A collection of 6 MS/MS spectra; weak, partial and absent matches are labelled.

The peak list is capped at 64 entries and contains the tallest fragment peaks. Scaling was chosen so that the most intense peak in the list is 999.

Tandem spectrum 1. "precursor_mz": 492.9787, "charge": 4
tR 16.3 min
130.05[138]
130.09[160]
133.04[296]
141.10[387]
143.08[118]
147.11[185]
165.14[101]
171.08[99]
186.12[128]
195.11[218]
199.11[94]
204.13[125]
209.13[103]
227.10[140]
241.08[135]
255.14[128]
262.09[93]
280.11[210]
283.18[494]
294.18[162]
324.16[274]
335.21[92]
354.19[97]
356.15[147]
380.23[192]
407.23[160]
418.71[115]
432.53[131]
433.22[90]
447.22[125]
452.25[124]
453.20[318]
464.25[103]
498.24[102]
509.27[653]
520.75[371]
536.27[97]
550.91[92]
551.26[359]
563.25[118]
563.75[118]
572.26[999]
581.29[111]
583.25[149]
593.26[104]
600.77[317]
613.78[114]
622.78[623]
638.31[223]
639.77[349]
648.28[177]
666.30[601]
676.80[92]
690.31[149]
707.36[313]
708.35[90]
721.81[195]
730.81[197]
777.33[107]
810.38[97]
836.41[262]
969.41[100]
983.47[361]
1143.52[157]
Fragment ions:
147.11	y1
294.18	y2
551.26	y4
707.36	y5
354.19	y5^2+
836.41	y6
418.71	y6^2+
983.47	y7
1143.52	y8
572.26	y8^2+
622.78	y9^2+
666.30	y10^2+
730.81	y11^2+
186.12	b1
283.18	b2
380.23	b3
509.27	b4
255.14	b4^2+
638.31	b5
130.09	y1-NH3
563.25	y8-H2O^2+
563.75	y8-NH3^2+
613.78	y9-H2O^2+
721.81	y11-H2O^2+
969.41	b8-NH3
195.11	int. PP
199.11	int. PE-CO
227.10	int. PE
262.09	int. TC[Carbamidomethyl]
324.16	int. PPE
356.15	int. PEE
433.22	int. FER
453.20	int. PPEE
133.04	immonium C(cam)
Best candidate: [Carbamidomethyl]-KPPEESTC[Carbamidomethyl]FERPC[Carbamidomethyl]FK (prob. 50%) / K[Carbamidomethyl]PPEESTC[Carbamidomethyl]FERPC[Carbamidomethyl]FK (prob. 35%)
Too few site-determining ions to place the modification firmly.
Precursor neutral mass: 1967.886 Da

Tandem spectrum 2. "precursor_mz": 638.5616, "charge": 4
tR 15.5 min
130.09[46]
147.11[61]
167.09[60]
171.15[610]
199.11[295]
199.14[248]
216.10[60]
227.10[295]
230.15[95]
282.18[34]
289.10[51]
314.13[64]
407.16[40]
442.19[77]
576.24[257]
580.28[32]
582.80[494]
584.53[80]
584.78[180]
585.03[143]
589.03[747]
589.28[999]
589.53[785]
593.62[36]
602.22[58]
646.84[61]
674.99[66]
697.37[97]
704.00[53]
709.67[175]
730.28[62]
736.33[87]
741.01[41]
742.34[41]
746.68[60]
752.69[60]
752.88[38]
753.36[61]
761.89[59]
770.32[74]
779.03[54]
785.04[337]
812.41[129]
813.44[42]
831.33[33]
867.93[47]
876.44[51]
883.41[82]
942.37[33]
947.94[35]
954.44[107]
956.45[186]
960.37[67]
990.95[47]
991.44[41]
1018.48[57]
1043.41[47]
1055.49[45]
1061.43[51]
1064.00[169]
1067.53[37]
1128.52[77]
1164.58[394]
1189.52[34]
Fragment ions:
147.11	y1
576.24	y5
770.32	y6
883.41	y7
954.44	y8
1067.53	y9
1164.58	y10
582.80	y10^2+
646.84	y11^2+
697.37	y12^2+
761.89	y13^2+
812.41	y14^2+
876.44	y15^2+
956.45	y16^2+
1064.00	y18^2+
709.67	y18^3+
1128.52	y19^2+
752.69	y19^3+
785.04	y20^3+
589.03	y20^4+
199.14	b2
130.09	y1-NH3
752.88	y13-H2O^2+
867.93	y15-NH3^2+
947.94	y16-NH3^2+
1055.49	y18-NH3^2+
171.15	a2
199.11	int. PE-CO
216.10	int. SQ
227.10	int. PE
230.15	int. TK
282.18	int. PLA
289.10	int. QC[Carbamidomethyl]
314.13	int. PES
442.19	int. PESQ
602.22	int. PESQC[Carbamidomethyl]
730.28	int. PESQC[Carbamidomethyl]Q
589.28	y20^4+ isotope
589.53	y20^4+ 2nd isotope
Best candidate: VVPESQC[Carbamidomethyl]QTETKPLAIH[Carbamidomethyl]PC[Carbamidomethyl]GDK (prob. 90%)
Elemental formula: C107H175N31O37S2 | Monoisotopic mass: 2550.2207 Da | Precursor mass error: -1.3 ppm | Explained intensity: 84% | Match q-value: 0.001 | Precursor neutral mass: 2550.217 Da

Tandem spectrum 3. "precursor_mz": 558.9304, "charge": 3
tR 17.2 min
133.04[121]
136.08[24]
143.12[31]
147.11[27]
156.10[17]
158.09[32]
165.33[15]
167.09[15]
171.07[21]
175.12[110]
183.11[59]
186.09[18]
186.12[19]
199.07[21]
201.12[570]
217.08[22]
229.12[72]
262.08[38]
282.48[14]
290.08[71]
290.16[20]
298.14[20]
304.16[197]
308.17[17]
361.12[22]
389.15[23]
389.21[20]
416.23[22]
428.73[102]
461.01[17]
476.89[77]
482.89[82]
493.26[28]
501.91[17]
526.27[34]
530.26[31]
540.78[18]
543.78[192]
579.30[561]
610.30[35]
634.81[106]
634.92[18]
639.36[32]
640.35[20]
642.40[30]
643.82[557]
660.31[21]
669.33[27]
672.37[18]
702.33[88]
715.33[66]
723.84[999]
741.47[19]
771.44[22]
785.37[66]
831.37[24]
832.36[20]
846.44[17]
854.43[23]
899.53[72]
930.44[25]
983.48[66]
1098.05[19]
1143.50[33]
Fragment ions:
175.12	y1
304.16	y2
530.26	y4
428.73	y7^2+
493.26	y8^2+
543.78	y9^2+
579.30	y10^2+
643.82	y11^2+
723.84	y12^2+
482.89	y12^3+
229.12	b2
389.15	b3
158.09	y1-NH3
669.33	y5-NH3
634.81	y11-H2O^2+
715.33	y12-NH3^2+
201.12	a2
262.08	int. C[Carbamidomethyl]E-CO
290.08	int. C[Carbamidomethyl]E
361.12	int. C[Carbamidomethyl]EA
133.04	immonium C(cam)
Best candidate: DLC[Carbamidomethyl]EATEAVRPEER (prob. 99%)
Elemental formula: C67H111N21O27S | Monoisotopic mass: 1673.7679 Da | Precursor mass error: +0.9 ppm | Explained intensity: 76% | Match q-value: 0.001 | Precursor neutral mass: 1673.769 Da | Specificity: one end was not made by the enzyme

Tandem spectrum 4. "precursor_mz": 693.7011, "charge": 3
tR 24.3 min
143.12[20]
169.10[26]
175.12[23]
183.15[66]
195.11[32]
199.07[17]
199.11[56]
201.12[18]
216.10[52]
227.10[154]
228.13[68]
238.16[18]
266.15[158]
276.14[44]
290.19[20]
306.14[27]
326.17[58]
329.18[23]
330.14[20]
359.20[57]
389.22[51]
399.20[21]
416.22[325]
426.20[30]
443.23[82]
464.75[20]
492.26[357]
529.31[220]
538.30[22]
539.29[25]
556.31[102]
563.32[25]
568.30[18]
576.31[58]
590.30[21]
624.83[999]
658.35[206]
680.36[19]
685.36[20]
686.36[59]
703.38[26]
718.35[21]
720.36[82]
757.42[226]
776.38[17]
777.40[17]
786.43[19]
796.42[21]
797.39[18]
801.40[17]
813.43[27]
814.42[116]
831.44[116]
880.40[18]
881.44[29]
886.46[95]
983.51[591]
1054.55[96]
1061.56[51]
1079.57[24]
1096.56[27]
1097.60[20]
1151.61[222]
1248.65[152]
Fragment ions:
175.12	y1
359.20	y3
416.22	y4
529.31	y5
658.35	y6
757.42	y7
886.46	y8
983.51	y9
492.26	y9^2+
1054.55	y10
1151.61	y11
1248.65	y12
624.83	y12^2+
228.13	b2
443.23	b4
556.31	b5
703.38	b6
831.44	b7
399.20	y4-NH3
426.20	b4-NH3
538.30	b5-H2O
539.29	b5-NH3
685.36	b6-H2O
686.36	b6-NH3
813.43	b7-H2O
814.42	b7-NH3
169.10	int. PA
195.11	int. PP
199.11	int. PE-CO
216.10	int. SQ
227.10	int. PE
266.15	int. PPA
276.14	int. FQ
326.17	int. PEV
329.18	int. SQL
330.14	int. NSQ
389.22	int. QLF
568.30	int. PEVEL
Best candidate: LNSQLFQPPAPEVELGPSR (prob. 99%)
Elemental formula: C93H147N25O29 | Monoisotopic mass: 2078.0797 Da | Precursor mass error: +0.9 ppm | Explained intensity: 87% | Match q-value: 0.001 | Precursor neutral mass: 2078.081 Da | Specificity: one end was not made by the enzyme

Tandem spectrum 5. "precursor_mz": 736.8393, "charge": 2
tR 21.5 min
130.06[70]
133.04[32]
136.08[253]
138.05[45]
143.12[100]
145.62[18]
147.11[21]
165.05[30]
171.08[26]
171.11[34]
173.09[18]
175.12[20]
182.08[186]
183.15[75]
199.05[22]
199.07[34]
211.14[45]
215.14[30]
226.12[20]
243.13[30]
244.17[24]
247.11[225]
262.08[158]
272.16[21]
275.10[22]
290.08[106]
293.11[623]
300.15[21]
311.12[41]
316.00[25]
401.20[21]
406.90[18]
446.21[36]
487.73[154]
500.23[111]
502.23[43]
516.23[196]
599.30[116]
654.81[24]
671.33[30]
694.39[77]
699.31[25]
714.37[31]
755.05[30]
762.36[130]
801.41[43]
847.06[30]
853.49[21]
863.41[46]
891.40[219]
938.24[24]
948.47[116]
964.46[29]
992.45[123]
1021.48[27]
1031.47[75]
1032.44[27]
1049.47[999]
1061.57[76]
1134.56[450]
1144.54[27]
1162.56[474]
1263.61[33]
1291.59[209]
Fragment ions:
182.08	y1
311.12	y2
500.23	b4
599.30	b5
762.36	b6
891.40	b7
446.21	b7^2+
992.45	b8
1049.47	b9
1162.56	b10
1291.59	b11
293.11	y2-H2O
487.73	b8-H2O^2+
1031.47	b9-H2O
1032.44	b9-NH3
516.23	b9-H2O^2+
1144.54	b10-H2O
863.41	a7
964.46	a8
1134.56	a10
1263.61	a11
143.12	int. GI-CO
171.11	int. GI
215.14	int. IE-CO
243.13	int. IE
272.16	int. TGI
401.20	int. ETGI
136.08	immonium Y
Best candidate: RPMDVYETGIEY (prob. 99%)
Elemental formula: C65H97N15O22S | Monoisotopic mass: 1471.6653 Da | Precursor mass error: -0.9 ppm | Explained intensity: 74% | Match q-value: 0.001 | Precursor neutral mass: 1471.664 Da | Specificity: one end was not made by the enzyme

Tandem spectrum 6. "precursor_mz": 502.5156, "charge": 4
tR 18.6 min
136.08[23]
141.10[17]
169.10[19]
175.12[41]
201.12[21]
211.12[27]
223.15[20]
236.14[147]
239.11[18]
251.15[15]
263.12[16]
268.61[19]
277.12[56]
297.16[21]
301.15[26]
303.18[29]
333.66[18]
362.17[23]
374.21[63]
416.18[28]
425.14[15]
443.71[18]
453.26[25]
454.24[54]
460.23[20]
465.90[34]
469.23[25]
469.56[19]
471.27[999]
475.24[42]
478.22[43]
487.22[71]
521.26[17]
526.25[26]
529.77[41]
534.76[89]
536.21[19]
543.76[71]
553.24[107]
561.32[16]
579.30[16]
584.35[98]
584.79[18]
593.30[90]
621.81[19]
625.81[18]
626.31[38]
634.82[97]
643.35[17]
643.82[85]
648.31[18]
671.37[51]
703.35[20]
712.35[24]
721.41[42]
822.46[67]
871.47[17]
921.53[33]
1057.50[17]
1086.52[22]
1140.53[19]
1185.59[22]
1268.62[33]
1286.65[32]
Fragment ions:
175.12	y1
303.18	y3
374.21	y4
471.27	y5
236.14	y5^2+
584.35	y6
721.41	y7
822.46	y8
921.53	y9
561.32	y11^2+
671.37	y13^2+
301.15	b3
416.18	b4
553.24	b5
277.12	b5^2+
333.66	b6^2+
362.17	b7^2+
443.71	b8^2+
487.22	b9^2+
1086.52	b10
543.76	b10^2+
1185.59	b11
593.30	b11^2+
1286.65	b12
643.82	b12^2+
712.35	b13^2+
475.24	b13^3+
454.24	y5-NH3
169.10	b2-NH3
536.21	b5-NH3
268.61	b5-NH3^2+
648.31	b6-H2O
478.22	b9-H2O^2+
534.76	b10-H2O^2+
584.79	b11-NH3^2+
1268.62	b12-H2O
634.82	b12-H2O^2+
703.35	b13-H2O^2+
201.12	int. SL
211.12	int. TH-CO
223.15	int. HL-CO
239.11	int. TH
251.15	int. HL
297.16	int. PAGA
425.14	int. GN[Deamidated]N[Deamidated]H
136.08	immonium Y
Best candidate: KGN[Deamidated]N[Deamidated]HLGYSLVTHIPAGAR (prob. 98%)
Elemental formula: C88H139N27O27 | Monoisotopic mass: 2006.0334 Da | Precursor mass error: -0.0 ppm | Explained intensity: 88% | Precursor neutral mass: 2006.033 Da

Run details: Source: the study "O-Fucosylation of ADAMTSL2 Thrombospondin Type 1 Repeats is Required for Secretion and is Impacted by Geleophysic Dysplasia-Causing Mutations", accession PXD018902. Species of origin: Mus musculus. The peptides result from digestion with trypsin. MS instrument: Q Exactive | fragmentation: HCD.